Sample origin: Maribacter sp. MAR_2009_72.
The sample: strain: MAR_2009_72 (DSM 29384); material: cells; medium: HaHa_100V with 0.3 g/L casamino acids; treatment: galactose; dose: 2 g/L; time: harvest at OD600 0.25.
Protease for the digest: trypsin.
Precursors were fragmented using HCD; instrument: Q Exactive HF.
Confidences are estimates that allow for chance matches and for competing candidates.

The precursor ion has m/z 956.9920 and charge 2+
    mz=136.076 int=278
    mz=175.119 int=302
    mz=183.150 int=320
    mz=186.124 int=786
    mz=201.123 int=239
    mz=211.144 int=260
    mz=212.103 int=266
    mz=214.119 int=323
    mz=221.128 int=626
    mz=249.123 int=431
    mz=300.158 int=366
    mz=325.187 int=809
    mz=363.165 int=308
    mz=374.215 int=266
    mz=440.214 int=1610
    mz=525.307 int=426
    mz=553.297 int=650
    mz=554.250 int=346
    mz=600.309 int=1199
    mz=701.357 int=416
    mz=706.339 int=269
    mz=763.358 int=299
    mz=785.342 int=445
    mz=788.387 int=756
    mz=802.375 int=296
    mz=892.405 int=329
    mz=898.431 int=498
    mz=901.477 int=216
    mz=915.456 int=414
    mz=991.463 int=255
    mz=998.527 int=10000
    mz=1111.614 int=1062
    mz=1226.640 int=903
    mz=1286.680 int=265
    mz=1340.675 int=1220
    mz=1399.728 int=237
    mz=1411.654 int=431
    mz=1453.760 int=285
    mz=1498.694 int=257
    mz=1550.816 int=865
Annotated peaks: y1 = 175.119, int(PL-28) = 183.150, int(IS) = 201.123, int(PL) = 211.144, int(NP) = 212.103, a2 = 221.128, b2 = 249.123, int(NPL) = 325.187, b3 = 363.165, y3 = 374.215, int(PLND) = 440.214, int(PLNDI) = 553.297, y5 = 600.309, y6 = 701.357, b7-17 = 785.342, y7 = 788.387, b7 = 802.375, b8-17 = 898.431, y8 = 901.477, b8 = 915.456, y9 = 998.527, y10 = 1111.614, y11 = 1226.640, y12 = 1340.675, y13 = 1453.760, y14 = 1550.816
Proposed sequence: TFNPLNDIPISTPEQAR
Probability correct: 0.99
Molecular formula: C84H133N23O28
Calculated mass: 1911.9690 Da
Mass error: +0.2 ppm
Bond coverage: 13 of 16
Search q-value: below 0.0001